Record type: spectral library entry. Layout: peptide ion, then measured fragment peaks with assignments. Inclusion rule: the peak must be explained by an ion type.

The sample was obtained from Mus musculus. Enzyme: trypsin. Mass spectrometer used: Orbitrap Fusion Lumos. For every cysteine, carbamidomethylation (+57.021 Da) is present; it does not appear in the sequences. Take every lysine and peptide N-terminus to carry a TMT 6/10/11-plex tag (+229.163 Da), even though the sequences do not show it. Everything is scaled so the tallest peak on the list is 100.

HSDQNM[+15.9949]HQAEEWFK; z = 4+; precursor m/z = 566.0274
120.081 -- 52 F immonium
159.092 -- 94 W immonium
230.171 -- 37 intact tag
266.125 -- 6 internal HQ
285.148 -- 6 b_3²⁺
346.702 -- 5 y_3-NH3²⁺
367.230 -- 9 b_1
376.276 -- 100 y_1
406.199 -- 12 b_5²⁺
479.717 -- 7 b_6²⁺
523.345 -- 84 y_2
548.246 -- 12 b_7²⁺
569.289 -- 24 b_3
612.275 -- 17 b_8²⁺
647.794 -- 11 b_9²⁺
680.316 -- 7 b_4-NH3
697.347 -- 7 b_4
709.424 -- 12 y_3
712.315 -- 7 b_10²⁺
811.390 -- 14 b_5
894.426 -- 16 b_6-CH4SO
958.424 -- 9 b_6
Match probability: 99%

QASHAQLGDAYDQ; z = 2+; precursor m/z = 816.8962
136.076 -- 26 Y immonium
147.077 -- 23 y_1
200.103 -- 8 internal AQ
230.170 -- 18 intact tag
244.093 -- 18 y_2-H2O
245.077 -- 7 y_2-NH3
262.103 -- 18 y_2
286.140 -- 9 internal LGD
313.185 -- 53 internal AQL
330.234 -- 6 a_1
357.177 -- 6 internal LGDA
358.229 -- 22 b_1
401.271 -- 6 a_2
417.725 -- 4 b_6-H2O²⁺
426.730 -- 100 b_6²⁺
429.266 -- 29 b_2
483.273 -- 8 b_7²⁺
488.304 -- 9 a_3
498.287 -- 11 b_3-H2O
503.268 -- 5 b_8-NH3²⁺
511.781 -- 5 b_8²⁺
516.298 -- 67 b_3
560.783 -- 18 b_9-NH3²⁺
569.296 -- 42 b_9²⁺
625.362 -- 29 a_4
635.348 -- 8 b_4-H2O
653.357 -- 63 b_4
696.401 -- 9 a_5
724.394 -- 51 b_5
852.452 -- 16 b_6
1137.577 -- 5 b_9
Match probability: 99%